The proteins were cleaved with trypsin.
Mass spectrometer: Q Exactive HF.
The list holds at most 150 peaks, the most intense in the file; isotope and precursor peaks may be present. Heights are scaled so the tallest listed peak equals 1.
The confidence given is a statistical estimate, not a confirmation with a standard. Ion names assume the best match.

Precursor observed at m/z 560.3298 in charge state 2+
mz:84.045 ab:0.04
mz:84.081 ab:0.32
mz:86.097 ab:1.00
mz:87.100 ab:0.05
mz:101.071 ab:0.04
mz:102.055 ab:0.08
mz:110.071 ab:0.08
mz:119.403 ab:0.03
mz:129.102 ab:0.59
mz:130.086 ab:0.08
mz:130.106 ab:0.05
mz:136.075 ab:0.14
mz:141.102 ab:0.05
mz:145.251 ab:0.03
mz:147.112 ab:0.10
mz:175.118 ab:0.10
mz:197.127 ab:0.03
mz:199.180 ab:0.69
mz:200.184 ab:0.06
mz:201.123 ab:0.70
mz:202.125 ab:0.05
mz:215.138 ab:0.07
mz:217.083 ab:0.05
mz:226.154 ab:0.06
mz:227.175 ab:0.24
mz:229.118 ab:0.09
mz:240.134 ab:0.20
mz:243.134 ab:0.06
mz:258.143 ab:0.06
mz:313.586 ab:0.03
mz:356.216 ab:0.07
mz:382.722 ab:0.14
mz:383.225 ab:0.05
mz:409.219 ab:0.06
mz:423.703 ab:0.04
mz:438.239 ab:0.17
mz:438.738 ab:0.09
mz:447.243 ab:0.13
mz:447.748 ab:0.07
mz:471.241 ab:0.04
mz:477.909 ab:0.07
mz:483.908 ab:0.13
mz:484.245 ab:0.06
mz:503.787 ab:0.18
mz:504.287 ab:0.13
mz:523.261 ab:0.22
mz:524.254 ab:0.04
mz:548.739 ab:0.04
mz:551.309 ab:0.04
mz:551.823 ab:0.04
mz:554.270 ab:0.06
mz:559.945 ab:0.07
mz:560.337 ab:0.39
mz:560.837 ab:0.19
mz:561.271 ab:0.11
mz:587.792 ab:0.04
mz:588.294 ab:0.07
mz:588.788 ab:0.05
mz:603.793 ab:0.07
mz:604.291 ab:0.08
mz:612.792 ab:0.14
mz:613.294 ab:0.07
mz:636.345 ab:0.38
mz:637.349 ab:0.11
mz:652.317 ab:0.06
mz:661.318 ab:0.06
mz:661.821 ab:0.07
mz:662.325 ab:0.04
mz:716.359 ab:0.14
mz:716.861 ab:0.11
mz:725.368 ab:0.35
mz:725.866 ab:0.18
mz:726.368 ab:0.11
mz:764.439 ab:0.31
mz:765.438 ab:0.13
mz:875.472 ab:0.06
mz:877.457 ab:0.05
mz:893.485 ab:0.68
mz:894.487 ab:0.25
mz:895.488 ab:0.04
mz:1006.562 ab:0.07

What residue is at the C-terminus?
Arginine [R].

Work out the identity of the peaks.
175.12	y1
409.22	y3
523.26	y4
636.35	y5
764.44	y6
382.72	y6^2
893.49	y7
447.24	y7^2
1006.56	y8
503.79	y8^2
227.18	b2
356.22	b3
875.47	y7-18
438.24	y7-18^2
199.18	a2
215.14	int(IE-28)
240.13	int(EK-18)
243.13	int(IE)
258.14	int(EK)
84.05	immonium E-18
84.08	immonium K-17
86.10	immonium L/I
102.06	immonium E
87.10	immonium L/I M+1
200.18	a2 M+1
383.23	y6^2 M+1
438.74	y7-18^2 M+1
447.75	y7^2 M+1
504.29	y8^2 M+1
637.35	y5 M+1
765.44	y6 M+1
894.49	y7 M+1
895.49	y7 M+2

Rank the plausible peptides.
IIEKLNSFR (confident)

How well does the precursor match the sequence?
Taking 560.3297 as the calculated m/z, the error equals +0.2 ppm.

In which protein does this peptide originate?
Protein-glutamine gamma-glutamyltransferase (tgl, A0ABN3ZEE8), residues 210 to 218.

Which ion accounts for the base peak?
mz=86.097; ion=immonium L/I; description=the immonium ion of leucine or isoleucine